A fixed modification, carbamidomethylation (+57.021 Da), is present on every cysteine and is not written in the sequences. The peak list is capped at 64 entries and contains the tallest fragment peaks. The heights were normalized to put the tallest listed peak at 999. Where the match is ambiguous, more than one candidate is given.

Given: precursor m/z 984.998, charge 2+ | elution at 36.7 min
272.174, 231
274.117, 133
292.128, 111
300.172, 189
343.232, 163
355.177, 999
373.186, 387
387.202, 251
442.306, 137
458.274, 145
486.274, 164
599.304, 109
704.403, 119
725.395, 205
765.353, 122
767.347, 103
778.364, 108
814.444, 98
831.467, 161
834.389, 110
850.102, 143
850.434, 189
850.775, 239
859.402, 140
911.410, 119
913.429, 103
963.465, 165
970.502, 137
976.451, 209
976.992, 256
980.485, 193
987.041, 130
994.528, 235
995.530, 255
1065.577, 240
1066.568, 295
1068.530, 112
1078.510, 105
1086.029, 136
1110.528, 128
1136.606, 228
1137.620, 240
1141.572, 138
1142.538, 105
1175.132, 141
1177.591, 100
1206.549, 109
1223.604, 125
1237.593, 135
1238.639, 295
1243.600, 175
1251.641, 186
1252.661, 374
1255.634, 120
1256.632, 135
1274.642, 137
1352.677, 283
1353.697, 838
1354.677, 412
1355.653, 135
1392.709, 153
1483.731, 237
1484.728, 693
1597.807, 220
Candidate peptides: {"VSWLMTDAAYQNFVVKP": "99%"}
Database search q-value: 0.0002; Source protein: Lipoprotein (MXAN_7089, Q1CWM1); Measured neutral mass: 1967.981 Da; Specificity: one end was not made by the enzyme; Order not shown by the fragments: V1-W3, Q11-F13, V15-P17
Matched peaks: 355.177: b3-H2O, 373.186: b3, 1352.677: y12, 995.530: y8 13C, 387.202: internal SWL, 1065.577: y9, 1483.731: y13, 994.528: y8, 1136.606: y10, 1251.641: y11, 486.274: b4, 343.232: y3, 831.467: y7, 458.274: a4, 442.306: y4, 599.304: b5-H2O, 814.444: y7-NH3

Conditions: The sample derives from Myxococcus xanthus DK 1622. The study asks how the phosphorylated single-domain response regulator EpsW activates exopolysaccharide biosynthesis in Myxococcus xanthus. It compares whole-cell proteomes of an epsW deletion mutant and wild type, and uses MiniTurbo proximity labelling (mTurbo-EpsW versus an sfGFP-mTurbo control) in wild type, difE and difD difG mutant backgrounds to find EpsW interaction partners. The sample: strain: DK1622 background; material: cells. The peptides come from proteins digested with trypsin. Recorded with HCD fragmentation (instrument: Orbitrap Exploris 480).